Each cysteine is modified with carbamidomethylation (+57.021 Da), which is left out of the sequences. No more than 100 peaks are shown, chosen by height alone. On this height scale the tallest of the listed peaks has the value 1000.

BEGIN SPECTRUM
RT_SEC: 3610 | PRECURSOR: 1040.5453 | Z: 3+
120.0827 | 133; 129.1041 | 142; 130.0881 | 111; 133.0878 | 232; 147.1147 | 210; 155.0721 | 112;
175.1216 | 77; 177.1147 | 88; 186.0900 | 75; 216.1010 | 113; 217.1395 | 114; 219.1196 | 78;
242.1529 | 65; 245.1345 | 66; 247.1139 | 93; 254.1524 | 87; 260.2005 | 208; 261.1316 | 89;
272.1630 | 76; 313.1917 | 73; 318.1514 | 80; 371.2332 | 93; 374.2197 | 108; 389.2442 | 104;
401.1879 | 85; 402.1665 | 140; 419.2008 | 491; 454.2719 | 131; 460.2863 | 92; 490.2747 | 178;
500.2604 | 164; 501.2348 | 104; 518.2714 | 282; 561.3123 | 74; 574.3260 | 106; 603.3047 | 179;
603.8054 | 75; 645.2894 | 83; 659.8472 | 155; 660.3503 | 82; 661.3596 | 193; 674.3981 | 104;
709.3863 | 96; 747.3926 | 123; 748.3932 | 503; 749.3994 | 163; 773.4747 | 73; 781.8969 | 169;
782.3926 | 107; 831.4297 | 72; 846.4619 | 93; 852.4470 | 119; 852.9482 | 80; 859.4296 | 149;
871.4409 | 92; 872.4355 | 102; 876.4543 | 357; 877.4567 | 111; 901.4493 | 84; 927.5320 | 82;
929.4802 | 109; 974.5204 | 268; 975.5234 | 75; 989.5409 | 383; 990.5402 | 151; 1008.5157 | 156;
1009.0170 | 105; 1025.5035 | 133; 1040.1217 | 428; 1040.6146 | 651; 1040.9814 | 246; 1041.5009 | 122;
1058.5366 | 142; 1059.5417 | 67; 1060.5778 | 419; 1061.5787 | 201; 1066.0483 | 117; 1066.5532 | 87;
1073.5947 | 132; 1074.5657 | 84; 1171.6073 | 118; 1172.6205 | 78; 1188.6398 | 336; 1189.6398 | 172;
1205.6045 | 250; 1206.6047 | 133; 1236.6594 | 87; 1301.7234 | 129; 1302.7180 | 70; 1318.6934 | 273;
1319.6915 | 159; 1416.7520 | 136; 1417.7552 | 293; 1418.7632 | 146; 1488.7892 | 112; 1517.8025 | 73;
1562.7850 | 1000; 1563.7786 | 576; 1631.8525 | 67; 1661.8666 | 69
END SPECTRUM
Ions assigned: 120.0827: imm. F; 129.1041: y1-H2O; 130.0881: y1-NH3; 147.1147: y1; 186.0900: internal AN; 216.1010: internal NT; 217.1395: a2; 242.1529: internal IQ; 245.1345: b2; 260.2005: y2; 313.1917: internal IQA; 371.2332: y3-H2O; 389.2442: y3; 402.1665: internal ANTD; 460.2863: y4; 574.3260: y5; 603.3047: b11²⁺; 603.8054: b11²⁺ iso1; 659.8472: b12²⁺; 660.3503: b12²⁺ iso1; 661.3596: y6; 709.3863: b13²⁺; 748.3932: y7; 749.3994: y7 iso1; 852.4470: b16²⁺; 852.9482: b16²⁺ iso1; 859.4296: y8-NH3; 876.4543: y8; 877.4567: y8 iso1; 901.4493: b17-NH3²⁺; 929.4802: b9; 989.5409: y9; 990.5402: y9 iso1; 1058.5366: b10; 1059.5417: b10 iso1; 1060.5778: y10; 1061.5787: y10 iso1; 1066.0483: b20²⁺; 1066.5532: b20²⁺ iso1; 1171.6073: y11-NH3; 1172.6205: y11-NH3 iso1; 1188.6398: y11; 1189.6398: y11 iso1; 1205.6045: b11; 1206.6047: b11 iso1; 1301.7234: y12; 1302.7180: y12 iso1; 1318.6934: b12; 1319.6915: b12 iso1; 1416.7520: y13; 1417.7552: b13; 1418.7632: b13 iso1; 1488.7892: b14; 1517.8025: y14; 1631.8525: y15
Top hit: MIDEGVKGVEFIVANTDIQALQSSNAEIK
Probability correct: 90%
Modified residues: none; Chemical formula: C135H223N35O47S; Precursor error: +9.1 ppm; Intensity explained: 52%; Observed mass: 3118.614 Da; Residues the ladder does not order: M1-I2, D3-V9
Probable second peptide in the scan: ASIM[+15.9949]VPNDYVGAVMEIAQR (2+, m/z 1040.53): 175.1216: y1; 272.1630: b3; 374.2197: y3; 419.2008: b4; 518.2714: b5; 747.3926: y6; 846.4619: y7; 974.5204: y9; 1073.5947: y10; 1236.6594: y11; 1562.7850: y14

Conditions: Protein digestion was performed with trypsin. The instrument in this experiment was Q Exactive HF-X; ions were fragmented by HCD.